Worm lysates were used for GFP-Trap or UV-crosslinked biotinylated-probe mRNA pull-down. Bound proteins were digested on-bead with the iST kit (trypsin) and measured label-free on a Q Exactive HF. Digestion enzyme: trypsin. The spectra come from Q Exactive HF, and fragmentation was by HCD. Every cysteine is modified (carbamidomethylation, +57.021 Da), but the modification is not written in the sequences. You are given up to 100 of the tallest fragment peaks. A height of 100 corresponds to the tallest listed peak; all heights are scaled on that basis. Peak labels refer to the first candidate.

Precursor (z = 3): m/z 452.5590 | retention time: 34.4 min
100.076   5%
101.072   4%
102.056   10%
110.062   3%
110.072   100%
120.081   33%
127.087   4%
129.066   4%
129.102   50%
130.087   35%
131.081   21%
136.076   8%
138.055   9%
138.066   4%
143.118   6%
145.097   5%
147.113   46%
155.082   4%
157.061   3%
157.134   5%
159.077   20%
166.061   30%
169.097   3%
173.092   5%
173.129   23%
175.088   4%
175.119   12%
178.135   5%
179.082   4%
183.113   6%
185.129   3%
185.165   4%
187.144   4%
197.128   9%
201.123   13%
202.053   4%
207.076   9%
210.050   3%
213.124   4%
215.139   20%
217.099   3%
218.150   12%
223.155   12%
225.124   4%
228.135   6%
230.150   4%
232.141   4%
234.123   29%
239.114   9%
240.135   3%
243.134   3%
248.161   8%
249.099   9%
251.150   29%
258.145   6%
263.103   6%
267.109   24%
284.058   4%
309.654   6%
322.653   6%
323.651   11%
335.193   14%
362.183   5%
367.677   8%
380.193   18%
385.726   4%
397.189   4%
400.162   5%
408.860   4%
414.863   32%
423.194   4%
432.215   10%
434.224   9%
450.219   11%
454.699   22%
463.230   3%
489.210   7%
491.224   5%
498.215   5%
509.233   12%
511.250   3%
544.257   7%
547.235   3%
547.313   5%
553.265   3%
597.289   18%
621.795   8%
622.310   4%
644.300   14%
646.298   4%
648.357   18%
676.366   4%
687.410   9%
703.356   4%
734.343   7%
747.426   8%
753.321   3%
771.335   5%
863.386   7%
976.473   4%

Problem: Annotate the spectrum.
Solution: 147.113 (y1 +K); 248.161 (y2 +T); 335.193 (y3 +S); 450.219 (y4 +D); 597.289 (y5 +F); 734.343 (y6 +H); 367.677 (y6++); 863.386 (y7 +E); 976.473 (y8 +I); 553.265 (y9++ +E); 621.795 (y10++ +H); 414.863 (y10+++); 251.150 (b2 +IH); 380.193 (b3 +E); 129.102 (y1-H2O); 130.087 (y1-NH3); 230.150 (y2-H2O); 217.099 (y4-NH3++); 423.194 (y7-H2O++); 544.257 (y9-H2O++); 362.183 (b3-H2O); 223.155 (a2); 400.162 (HFD internal); 509.233 (HEIE internal); 102.056 (immonium E); 110.072 (immonium H); 120.081 (immonium F)

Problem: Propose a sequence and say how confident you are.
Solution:
  IHEIEHFDSTK 0.99